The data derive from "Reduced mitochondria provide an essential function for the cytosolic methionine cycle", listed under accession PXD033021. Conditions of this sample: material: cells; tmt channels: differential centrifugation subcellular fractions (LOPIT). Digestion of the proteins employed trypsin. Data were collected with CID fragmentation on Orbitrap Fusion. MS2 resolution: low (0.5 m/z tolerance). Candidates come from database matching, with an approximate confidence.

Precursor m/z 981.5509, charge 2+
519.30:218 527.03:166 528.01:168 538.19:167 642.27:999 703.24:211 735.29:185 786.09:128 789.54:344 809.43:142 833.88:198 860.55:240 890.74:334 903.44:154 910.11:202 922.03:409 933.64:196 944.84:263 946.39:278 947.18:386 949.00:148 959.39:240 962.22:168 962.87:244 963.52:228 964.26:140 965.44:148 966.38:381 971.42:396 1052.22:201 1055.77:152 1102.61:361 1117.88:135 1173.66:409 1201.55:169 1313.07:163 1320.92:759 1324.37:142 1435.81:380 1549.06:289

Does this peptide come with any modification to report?
Yes, the peptide has a TMT 6/10/11-plex tag on the N-terminus.

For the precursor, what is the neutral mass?
First m/z − 1.00728, then × 2: 1961.087 Da.

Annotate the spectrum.
519.30 (y5), 971.42 (y9), 1102.61 (y10 +M), 1173.66 (y11 +A), 1320.92 (y12 +F), 1435.81 (y13 +D), 642.27 (b4), 789.54 (b5 +F), 860.55 (b6 +A), 963.52 (a7)

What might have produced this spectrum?
[+229.1629]-ALLDFAMPLLEATATR (0.99)

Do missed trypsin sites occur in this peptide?
None present.

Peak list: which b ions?
b4, b5 and b6.